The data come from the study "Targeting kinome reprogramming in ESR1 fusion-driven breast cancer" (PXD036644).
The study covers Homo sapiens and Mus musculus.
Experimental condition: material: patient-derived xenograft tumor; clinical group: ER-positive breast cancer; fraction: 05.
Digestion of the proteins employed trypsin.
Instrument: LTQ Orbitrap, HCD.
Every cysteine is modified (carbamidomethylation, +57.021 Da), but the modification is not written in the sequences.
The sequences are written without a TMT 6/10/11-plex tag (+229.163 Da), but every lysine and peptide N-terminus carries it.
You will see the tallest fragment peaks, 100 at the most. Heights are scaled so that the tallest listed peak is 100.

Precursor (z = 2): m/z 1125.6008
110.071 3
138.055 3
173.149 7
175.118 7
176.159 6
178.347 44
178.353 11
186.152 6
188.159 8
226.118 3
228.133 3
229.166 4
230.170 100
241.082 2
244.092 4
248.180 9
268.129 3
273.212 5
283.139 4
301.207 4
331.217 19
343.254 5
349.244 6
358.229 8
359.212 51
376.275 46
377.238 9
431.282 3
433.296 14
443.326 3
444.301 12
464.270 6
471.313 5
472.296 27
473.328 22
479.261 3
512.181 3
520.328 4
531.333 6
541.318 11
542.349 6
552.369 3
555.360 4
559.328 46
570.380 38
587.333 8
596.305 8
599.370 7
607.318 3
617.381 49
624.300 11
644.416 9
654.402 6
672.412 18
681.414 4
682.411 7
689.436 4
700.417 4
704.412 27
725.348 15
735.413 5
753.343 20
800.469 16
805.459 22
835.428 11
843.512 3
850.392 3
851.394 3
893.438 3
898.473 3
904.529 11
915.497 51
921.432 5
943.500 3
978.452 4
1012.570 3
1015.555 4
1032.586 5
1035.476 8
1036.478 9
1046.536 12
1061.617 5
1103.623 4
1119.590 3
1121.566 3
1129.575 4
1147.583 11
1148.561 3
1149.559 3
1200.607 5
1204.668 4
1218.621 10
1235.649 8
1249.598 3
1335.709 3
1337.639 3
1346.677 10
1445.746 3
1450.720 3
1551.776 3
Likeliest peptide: EISIQDMTAQVTSPSGK
Confidence in the match: 0.99
Mods: only the fixed ones; Calculated mass: 2249.1979 Da; Bond coverage: 16 of 16; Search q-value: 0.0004; Neutral mass: 2249.187 Da
Matched peaks:
- 228.13: internal QV
- 230.17: whole tag
- 244.09: internal QD
- 331.22: a1
- 359.21: b1
- 376.28: y1
- 433.30: y2
- 444.30: a2
- 472.30: b2
- 520.33: y3
- 531.33: a3
- 541.32: b3-H2O
- 559.33: b3
- 599.37: y4-H2O
- 617.38: y4
- 644.42: a4
- 654.40: b4-H2O
- 672.41: b4
- 704.41: y5
- 800.47: b5
- 805.46: y6
- 898.47: b6-NH3
- 904.53: y7
- 915.50: b6
- 1015.56: y8-NH3
- 1032.59: y8
- 1046.54: b7
- 1103.62: y9
- 1119.59: a8
- 1129.58: b8-H2O
- 1147.58: b8
- 1200.61: b9-H2O
- 1204.67: y10
- 1218.62: b9
- 1335.71: y11
- 1346.68: b10
- 1445.75: b11